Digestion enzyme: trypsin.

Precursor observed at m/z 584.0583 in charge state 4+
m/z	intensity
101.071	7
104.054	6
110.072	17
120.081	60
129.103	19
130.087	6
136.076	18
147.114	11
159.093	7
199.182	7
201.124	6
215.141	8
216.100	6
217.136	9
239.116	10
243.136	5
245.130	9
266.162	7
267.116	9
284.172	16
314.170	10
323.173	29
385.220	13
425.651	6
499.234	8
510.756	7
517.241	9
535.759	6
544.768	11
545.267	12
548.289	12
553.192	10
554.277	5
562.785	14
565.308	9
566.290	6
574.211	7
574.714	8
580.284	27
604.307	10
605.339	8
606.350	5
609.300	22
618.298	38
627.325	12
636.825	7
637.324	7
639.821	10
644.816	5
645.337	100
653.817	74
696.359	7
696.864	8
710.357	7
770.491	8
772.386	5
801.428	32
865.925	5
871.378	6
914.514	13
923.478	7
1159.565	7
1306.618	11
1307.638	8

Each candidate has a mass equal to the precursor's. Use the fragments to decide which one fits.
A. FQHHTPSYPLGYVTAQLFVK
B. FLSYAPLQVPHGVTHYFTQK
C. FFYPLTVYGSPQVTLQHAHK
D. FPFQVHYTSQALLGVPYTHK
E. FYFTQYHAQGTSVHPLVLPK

Candidate D.

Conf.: 99%
Peaks accounted for: 147.114 is y1, 284.172 is y2, 385.220 is y3, 548.289 is y4, 645.337 is y5, 323.173 is y5^2, 801.428 is y7, 914.514 is y8, 245.130 is b2, 510.756 is b8^2, 554.277 is b9^2, 618.298 is b10^2, 1306.618 is b11, 653.817 is b11^2, 710.357 is b12^2, 129.103 is y1-18, 130.087 is y1-17, 266.162 is y2-18, 627.325 is y5-18, 314.170 is y5-18^2, 605.339 is y11-17^2, 545.267 is b9-18^2, 609.300 is b10-18^2, 644.816 is b11-18^2, 217.136 is a2, 216.100 is internal SQ, 239.116 is internal TH, 499.234 is internal PYTH, 772.386 is internal PFQVHY, 101.071 is Q immonium, 110.072 is H immonium, 120.081 is F immonium, 136.076 is Y immonium